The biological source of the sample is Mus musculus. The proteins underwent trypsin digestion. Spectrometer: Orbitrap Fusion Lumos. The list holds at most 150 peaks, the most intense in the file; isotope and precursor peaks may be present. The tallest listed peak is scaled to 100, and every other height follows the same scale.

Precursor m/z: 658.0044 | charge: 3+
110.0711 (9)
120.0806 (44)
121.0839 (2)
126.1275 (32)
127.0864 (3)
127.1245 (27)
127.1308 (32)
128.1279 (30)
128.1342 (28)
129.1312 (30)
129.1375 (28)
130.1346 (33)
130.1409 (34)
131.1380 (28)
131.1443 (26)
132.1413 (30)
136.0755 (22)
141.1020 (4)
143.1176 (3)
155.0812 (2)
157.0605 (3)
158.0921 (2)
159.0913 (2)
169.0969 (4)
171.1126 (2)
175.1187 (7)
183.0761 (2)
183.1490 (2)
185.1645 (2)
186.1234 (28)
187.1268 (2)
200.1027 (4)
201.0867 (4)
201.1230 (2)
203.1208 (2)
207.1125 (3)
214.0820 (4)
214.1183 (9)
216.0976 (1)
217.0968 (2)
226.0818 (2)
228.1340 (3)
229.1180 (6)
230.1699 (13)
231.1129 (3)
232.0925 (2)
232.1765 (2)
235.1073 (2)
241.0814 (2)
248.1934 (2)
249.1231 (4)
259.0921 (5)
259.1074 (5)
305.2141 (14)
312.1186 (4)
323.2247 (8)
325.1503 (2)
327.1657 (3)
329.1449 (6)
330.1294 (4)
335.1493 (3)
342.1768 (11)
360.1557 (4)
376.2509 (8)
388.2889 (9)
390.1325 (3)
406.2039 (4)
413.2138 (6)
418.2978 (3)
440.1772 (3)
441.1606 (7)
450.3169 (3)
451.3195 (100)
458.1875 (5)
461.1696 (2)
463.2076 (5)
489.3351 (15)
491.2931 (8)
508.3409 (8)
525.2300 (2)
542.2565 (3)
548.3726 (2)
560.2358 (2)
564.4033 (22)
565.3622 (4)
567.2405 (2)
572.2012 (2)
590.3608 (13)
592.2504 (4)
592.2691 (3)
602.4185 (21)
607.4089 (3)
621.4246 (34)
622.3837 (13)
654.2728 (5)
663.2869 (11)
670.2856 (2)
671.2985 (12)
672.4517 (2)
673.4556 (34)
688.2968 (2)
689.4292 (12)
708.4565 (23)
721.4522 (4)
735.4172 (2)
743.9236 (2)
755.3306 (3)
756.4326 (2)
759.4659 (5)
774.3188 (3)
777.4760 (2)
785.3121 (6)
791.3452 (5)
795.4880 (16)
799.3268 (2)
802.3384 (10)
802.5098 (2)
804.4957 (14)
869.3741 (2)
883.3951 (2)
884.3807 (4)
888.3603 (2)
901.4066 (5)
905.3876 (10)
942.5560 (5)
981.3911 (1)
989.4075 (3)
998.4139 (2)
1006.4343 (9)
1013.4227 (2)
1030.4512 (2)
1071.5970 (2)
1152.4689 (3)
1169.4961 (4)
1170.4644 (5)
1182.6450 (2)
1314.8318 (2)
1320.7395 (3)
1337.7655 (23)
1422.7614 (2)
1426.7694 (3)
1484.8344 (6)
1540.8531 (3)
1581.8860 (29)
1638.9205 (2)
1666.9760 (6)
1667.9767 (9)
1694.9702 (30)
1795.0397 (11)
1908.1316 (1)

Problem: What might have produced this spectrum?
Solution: NVQAEEMVEFSSGLK(tmtpro) [99%]

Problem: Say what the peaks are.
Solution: imm. F 120.0806; imm. F isotope 121.0839; reporter 126.1275; reporter 127.1245; reporter 127.1308; reporter 128.1279; reporter 128.1342; reporter 129.1312; reporter 129.1375; reporter 130.1346; reporter 130.1409; reporter 131.1380; reporter 131.1443; reporter 132.1413; a2 186.1234; a2 isotope 187.1268; int. SSG-H2O 214.0820; b2 214.1183; int. SSG 232.0925; intact tag 305.2141; int. AEE-H2O 312.1186; b3-NH3 325.1503; int. QAE 329.1449; int. AEE 330.1294; b3 342.1768; int. EMV 360.1557; int. EEM 390.1325; b4 413.2138; y1 451.3195; int. QAEE 458.1875; int. AEEM 461.1696; b5-NH3 525.2300; b5 542.2565; y2 564.4033; y3 621.4246; b6-NH3 654.2728; b6 671.2985; y4 708.4565; y5-H2O 777.4760; b7-NH3 785.3121; y5 795.4880; b7 802.3384; b8-H2O 883.3951; b8-NH3 884.3807; b8 901.4066; y6 942.5560; b9-NH3 1013.4227; b9 1030.4512; y7 1071.5970

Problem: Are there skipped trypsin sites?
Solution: None were missed.